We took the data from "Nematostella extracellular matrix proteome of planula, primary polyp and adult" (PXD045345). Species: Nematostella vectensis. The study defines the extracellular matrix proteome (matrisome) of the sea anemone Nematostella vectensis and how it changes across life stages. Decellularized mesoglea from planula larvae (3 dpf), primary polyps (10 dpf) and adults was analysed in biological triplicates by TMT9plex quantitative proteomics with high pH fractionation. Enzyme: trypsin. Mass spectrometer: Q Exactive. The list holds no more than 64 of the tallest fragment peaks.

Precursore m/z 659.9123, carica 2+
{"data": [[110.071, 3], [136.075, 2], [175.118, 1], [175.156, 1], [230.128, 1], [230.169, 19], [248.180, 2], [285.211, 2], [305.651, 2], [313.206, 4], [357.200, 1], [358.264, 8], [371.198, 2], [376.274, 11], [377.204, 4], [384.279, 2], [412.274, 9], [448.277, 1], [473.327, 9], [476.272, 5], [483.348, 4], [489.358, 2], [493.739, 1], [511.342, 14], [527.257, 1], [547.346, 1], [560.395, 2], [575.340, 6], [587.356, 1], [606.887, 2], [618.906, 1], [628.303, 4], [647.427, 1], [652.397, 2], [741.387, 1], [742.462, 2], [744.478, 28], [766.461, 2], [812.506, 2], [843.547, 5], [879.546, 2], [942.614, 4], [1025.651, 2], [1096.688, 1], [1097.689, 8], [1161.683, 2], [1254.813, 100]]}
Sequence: [TMT6plex]-M[Oxidation]VVPSALK[TMT6plex] - very strong, 99%
Mods: a TMT 6/10/11-plex tag on the N-terminus, oxidation on M1 and a TMT 6/10/11-plex tag on K8
Molecular formula: C54[13C]8H109N11[15N]2O15S
Monoisotopic mass: 1317.8096 Da
Precursor mass error: +0.3 ppm
Share of listed intensity explained: 42%
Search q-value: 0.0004
From protein: Large ribosomal subunit protein uL13 (NEMVEDRAFT_v1g188032, A7SBZ8)
Residues: 118-125
Organism: Nematostella vectensis
Measured neutral mass: 1317.810 Da
Labelled peaks: 744.478 y5+ | 230.169 cleaved tag | 511.342 b3-CH4SO+ | 376.274 y1+ | 412.274 b2-CH4SO+ | 358.264 y1-H2O+ | 575.340 b3+ | 843.547 y6+ | 476.272 b2+ | 377.204 b1+ | 942.614 y7+ | 489.358 y2+ | 560.395 y3+ | 766.461 b6-CH4SO+ | 879.546 b7-CH4SO+ | 647.427 y4+ | 448.277 a2+ | 547.346 a3+